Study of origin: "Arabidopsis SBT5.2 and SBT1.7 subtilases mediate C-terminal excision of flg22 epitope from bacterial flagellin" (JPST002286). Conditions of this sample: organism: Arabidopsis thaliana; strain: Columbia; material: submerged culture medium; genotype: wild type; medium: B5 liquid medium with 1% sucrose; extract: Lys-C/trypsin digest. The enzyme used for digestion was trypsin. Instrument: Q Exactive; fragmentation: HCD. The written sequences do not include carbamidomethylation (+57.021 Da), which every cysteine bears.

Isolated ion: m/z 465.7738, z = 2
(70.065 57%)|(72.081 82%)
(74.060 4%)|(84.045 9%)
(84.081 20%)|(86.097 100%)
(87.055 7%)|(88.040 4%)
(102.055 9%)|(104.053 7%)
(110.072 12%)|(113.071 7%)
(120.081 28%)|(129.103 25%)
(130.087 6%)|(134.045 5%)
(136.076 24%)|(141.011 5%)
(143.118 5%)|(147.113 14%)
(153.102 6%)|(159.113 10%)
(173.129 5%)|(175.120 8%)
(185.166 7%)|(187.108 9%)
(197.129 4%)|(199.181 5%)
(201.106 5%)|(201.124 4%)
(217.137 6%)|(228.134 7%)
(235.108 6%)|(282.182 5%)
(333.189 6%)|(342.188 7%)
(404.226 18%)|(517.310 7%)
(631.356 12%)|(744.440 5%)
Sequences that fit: {"VSLNIAGTR": "confident, 99%"}
Precursor mass error: +3.9 ppm | Matched intensity: 50% | From protein: Putative 4-hydroxy-4-methyl-2-oxoglutarate aldolase 1 (At3g02770, Q9M8R9) | Position in protein: 135-143 | Stretches of unproven order: V1-S2, G7-T8
Explained peaks:
m/z 72.081: imm V
m/z 74.060: imm T
m/z 86.097: imm L/I
m/z 87.055: imm N
m/z 159.113: a2
m/z 173.129: internal SL-28
m/z 175.120: y1
m/z 187.108: b2
m/z 201.124: internal SL
m/z 228.134: internal LN
m/z 282.182: b3-18
m/z 333.189: y3
m/z 404.226: y4
m/z 517.310: y5
m/z 631.356: y6
m/z 744.440: y7